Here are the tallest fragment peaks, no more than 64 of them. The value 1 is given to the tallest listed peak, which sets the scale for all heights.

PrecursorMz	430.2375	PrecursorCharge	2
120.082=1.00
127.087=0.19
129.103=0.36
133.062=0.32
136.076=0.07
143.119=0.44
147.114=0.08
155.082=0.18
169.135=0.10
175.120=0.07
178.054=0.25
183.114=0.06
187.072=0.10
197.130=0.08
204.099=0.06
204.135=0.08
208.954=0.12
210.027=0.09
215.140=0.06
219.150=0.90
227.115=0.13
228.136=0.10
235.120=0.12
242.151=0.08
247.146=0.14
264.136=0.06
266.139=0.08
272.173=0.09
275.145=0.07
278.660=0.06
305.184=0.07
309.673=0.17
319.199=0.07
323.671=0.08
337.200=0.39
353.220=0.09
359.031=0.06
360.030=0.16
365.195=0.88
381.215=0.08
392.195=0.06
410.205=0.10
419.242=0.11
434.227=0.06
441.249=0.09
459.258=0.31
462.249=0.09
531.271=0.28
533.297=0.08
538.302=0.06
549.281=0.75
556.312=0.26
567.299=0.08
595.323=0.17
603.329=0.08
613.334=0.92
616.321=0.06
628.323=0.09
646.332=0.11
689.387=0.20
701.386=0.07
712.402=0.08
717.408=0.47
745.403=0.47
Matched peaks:
y1: 147.114
y2: 204.135
y3: 305.184
y5: 459.258
y6: 556.312
y6^2+: 278.660
y7: 613.334
y8: 712.402
b2: 247.146
y1-H2O: 129.103
y5-H2O: 441.249
y6-H2O: 538.302
y7-H2O: 595.323
a2: 219.150
internal PPGTG: 410.205
immonium F: 120.082
Putative IDs:
- FVGPPGTGK (0.99)
Mods: none | Formula: C40H62N10O11 | Theoretical neutral mass: 858.4600 Da | Matched intensity: 37% | Bonds covered: 7 of 8 | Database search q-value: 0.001 | Protein: Lon protease (lon, Q1PXW3) | Location: 380-388 | Organism: Kuenenia stuttgartiensis | Cleavage: one end was not made by the enzyme | Order taken from the database: P5-G6

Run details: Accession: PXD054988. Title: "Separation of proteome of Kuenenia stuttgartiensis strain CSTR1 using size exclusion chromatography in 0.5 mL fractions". The sample comes from Candidatus Kuenenia stuttgartensis. Recorded for this sample: run type: fraction series; strain: CSTR1; material: cell extract; extract: size exclusion fraction F17 (0.5 mL); fraction: F17. The protease used was trypsin. Fragmentation was carried out by HCD, with Orbitrap Fusion as the instrument.